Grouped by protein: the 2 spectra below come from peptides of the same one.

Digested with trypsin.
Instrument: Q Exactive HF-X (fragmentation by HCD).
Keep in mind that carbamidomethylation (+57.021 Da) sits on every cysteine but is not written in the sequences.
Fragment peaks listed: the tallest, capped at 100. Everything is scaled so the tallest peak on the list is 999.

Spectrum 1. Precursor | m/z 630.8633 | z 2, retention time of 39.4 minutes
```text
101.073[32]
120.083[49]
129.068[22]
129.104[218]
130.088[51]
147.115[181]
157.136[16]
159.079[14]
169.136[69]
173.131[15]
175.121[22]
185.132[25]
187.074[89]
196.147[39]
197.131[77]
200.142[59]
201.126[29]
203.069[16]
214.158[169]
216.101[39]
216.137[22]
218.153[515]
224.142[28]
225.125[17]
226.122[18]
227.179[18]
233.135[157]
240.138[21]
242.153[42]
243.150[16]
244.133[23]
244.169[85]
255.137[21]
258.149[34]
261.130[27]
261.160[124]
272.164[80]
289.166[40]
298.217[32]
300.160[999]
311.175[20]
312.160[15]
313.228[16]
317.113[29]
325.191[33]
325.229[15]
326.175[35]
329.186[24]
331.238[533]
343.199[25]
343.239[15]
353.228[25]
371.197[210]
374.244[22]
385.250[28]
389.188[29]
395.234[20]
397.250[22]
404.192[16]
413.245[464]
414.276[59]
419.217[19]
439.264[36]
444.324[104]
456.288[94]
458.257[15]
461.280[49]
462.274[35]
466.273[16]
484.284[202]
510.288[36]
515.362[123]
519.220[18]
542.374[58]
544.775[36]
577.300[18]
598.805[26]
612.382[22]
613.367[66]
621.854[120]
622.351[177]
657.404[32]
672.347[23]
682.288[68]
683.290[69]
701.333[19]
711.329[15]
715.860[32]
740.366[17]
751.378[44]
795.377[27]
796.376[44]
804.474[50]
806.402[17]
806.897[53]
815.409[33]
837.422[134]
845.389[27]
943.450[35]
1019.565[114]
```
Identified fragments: 147.115 [y(1) +K], 218.153 [y(2) +A], 414.276 [y(4) +PV], 542.374 [y(5) +K], 657.404 [y(6) +D], 804.474 [y(7) +F], 1019.565 [y(9) +SQ], 510.288 [y(9)²⁺], 242.153 [b(2) +QI], 329.186 [b(3) +S], 129.104 [y(1)-H2O], 130.088 [y(1)-NH3], 200.142 [y(2)-H2O], 201.126 [y(2)-NH3], 397.250 [y(4)-NH3], 458.257 [y(8)-NH3²⁺], 224.142 [b(2)-H2O], 225.125 [b(2)-NH3], 311.175 [b(3)-H2O], 312.160 [b(3)-NH3], 701.333 [b(6)-H2O], 101.073 [a(1)], 214.158 [a(2)], 621.854 [prec-H2O²⁺], 622.351 [prec-NH3²⁺], 325.229 [internal-KPV], 120.083 [imm(F)]
Interpretation: QISQFDKPVAK
Reliability: 99%

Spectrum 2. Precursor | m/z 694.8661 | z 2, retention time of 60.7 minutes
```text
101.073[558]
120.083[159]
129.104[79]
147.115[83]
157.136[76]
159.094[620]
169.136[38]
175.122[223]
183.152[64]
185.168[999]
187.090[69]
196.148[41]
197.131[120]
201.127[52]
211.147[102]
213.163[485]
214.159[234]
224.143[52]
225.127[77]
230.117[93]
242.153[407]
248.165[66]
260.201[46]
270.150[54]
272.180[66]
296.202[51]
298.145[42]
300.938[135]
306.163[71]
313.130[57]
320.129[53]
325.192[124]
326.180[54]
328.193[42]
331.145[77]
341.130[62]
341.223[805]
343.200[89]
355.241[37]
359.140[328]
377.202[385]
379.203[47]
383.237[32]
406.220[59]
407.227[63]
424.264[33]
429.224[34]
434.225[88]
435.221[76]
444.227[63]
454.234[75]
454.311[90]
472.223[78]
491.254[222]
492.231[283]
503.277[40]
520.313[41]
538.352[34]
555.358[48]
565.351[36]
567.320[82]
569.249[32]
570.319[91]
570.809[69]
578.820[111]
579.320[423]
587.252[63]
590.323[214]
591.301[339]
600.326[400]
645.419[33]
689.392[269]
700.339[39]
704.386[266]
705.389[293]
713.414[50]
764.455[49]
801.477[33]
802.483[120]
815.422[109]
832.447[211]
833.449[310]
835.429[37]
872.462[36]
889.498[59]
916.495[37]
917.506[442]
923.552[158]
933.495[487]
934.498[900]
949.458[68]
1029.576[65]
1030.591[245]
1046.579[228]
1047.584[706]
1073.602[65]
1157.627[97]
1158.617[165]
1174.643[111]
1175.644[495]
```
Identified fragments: 147.115 [y(1) +K], 248.165 [y(2) +T], 377.202 [y(3) +E], 434.225 [y(4) +G], 491.254 [y(5) +G], 590.323 [y(6) +V], 689.392 [y(7) +V], 802.483 [y(8) +I], 917.506 [y(9) +D], 1030.591 [y(10) +I], 359.140 [b(3) +N(deam)GW], 472.223 [b(4) +I], 587.252 [b(5) +D], 700.339 [b(6) +I], 129.104 [y(1)-H2O], 600.326 [y(11)-NH3²⁺], 341.130 [b(3)-H2O], 569.249 [b(5)-H2O], 331.145 [a(3)], 444.227 [a(4)], 328.193 [internal-DIV], 159.094 [imm(W)]
Interpretation: N(deam)GWIDIVVGGETK
Reliability: 98%

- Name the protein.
  Aspartyl/glutamyl-tRNA(Asn/Gln) amidotransferase subunit B (gatB, A0A1D2LXJ6, Brochothrix thermosphacta).

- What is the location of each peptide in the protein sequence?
  QISQFDKPVAK (91-101), NGWIDIVVGGETK (102-114).

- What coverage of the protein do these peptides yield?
  Coverage = 24/476 residues = 5%.